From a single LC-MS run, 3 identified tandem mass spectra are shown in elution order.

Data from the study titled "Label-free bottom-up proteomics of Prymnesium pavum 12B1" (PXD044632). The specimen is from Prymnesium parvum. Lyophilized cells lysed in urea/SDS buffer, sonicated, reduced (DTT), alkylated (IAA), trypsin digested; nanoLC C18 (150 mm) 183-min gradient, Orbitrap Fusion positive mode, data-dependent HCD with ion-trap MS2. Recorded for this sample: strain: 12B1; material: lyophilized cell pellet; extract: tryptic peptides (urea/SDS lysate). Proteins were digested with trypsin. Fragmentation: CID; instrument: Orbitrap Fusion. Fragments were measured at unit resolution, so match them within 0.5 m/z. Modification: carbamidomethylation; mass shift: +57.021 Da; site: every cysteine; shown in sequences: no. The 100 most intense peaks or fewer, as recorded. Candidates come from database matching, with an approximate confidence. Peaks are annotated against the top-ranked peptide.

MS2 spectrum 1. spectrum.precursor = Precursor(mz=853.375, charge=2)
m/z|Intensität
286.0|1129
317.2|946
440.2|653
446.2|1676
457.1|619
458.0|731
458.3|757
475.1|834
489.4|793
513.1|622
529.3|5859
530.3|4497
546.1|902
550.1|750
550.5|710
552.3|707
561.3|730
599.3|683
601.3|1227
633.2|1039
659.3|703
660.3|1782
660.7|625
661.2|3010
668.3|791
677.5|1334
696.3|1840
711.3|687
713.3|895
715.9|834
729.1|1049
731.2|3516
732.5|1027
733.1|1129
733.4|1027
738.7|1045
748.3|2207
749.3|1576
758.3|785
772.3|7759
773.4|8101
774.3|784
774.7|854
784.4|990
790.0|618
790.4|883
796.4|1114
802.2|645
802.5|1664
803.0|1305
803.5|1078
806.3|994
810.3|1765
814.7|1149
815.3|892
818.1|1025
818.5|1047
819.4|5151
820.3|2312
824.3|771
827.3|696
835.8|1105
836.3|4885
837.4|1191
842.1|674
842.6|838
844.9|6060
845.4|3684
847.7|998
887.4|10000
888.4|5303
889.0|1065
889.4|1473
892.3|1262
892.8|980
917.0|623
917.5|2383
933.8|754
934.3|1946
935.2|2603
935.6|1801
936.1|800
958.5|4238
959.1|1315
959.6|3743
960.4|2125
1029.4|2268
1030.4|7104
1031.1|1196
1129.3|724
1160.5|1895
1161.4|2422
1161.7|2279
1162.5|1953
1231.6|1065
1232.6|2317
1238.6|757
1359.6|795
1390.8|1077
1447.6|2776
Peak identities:
317.2,y3 +GIK
446.2,y4 +E
561.3,y5 +D
772.3,y7 +PN
887.4,y8 +D
958.5,y9 +A
1029.4,y10 +A
1160.5,y11 +M
1231.6,y12 +A
1359.6,y13 +Q
475.1,b4
546.1,b5 +A
748.3,b7 +MA
819.4,b8 +A
934.3,b9 +D
457.1,b4-H2O
529.3,b5-NH3
659.3,b6-H2O
660.3,b6-NH3
731.2,b7-NH3
917.5,b9-NH3
1232.6,a12
820.3,b8 iso1
888.4,y8 iso1
Leading candidate: QMSQAMAADPNDEGIK, 0.99
Modified residues: none | Neutral mass: 1704.735 Da | Stretches of unproven order: Q1-S3, P10-N11, G14-K16

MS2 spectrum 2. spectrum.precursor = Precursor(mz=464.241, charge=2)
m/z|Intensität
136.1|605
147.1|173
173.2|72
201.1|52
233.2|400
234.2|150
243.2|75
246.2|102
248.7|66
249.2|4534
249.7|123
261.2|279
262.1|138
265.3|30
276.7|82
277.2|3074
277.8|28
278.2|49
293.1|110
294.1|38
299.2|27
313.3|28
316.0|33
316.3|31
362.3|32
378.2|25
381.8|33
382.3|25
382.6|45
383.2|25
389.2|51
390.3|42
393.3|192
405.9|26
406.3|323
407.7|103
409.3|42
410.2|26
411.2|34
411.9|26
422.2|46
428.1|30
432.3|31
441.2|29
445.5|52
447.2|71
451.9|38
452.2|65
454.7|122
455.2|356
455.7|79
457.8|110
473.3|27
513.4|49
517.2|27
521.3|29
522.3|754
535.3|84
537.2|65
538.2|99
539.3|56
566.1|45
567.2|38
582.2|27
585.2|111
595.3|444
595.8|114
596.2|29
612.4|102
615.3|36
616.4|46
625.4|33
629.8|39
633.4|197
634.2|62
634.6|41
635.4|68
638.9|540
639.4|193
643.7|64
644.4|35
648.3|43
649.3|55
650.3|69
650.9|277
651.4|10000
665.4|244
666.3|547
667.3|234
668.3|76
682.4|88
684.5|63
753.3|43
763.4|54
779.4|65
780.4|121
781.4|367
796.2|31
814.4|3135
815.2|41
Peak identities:
522.3,y4
651.4,y5 +E
814.4,y6 +Y
277.2,b2 +IY
406.3,b3 +E
781.4,b6 +EFV
665.4,b5-NH3
249.2,a2
455.2,precursor-H2O++
136.1,immonium Y
815.2,y6 iso1
Leading candidate: IYEEFVK, 0.99
Modified residues: none | Neutral mass: 926.467 Da | Stretches of unproven order: E4-V6

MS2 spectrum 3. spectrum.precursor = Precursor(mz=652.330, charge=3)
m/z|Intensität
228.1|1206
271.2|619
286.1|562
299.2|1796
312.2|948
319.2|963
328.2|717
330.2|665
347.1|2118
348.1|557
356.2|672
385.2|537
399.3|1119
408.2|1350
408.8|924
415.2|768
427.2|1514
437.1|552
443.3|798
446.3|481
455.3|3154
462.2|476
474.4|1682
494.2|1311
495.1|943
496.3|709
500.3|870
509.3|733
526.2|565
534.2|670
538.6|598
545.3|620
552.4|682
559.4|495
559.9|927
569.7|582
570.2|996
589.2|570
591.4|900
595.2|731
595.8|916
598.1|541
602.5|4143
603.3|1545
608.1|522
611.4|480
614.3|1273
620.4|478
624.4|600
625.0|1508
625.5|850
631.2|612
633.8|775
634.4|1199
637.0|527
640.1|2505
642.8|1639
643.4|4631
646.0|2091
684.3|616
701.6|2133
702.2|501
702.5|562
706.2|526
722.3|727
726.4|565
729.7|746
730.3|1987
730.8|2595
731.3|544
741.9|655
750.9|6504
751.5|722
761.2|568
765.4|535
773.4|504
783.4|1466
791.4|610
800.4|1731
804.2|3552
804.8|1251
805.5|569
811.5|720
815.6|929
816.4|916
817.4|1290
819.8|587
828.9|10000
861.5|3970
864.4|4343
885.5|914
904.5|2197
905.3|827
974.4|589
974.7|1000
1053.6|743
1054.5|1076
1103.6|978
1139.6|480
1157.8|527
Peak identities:
783.4,y7
722.3,y13++
750.9,y14++ +G
800.4,y15++ +V
828.9,y16++ +G
864.4,y17++ +A
228.1,b3 +GGI
299.2,b4 +A
356.2,b5 +G
455.3,b6 +V
861.5,b18++
765.4,y7-H2O
494.2,b7-H2O
Leading candidate: GGIAGVGTFEAVLPDEAHSK, 0.99
Modified residues: none | Neutral mass: 1953.968 Da | Stretches of unproven order: G1-I3, T8-L13, P14-H18, S19-K20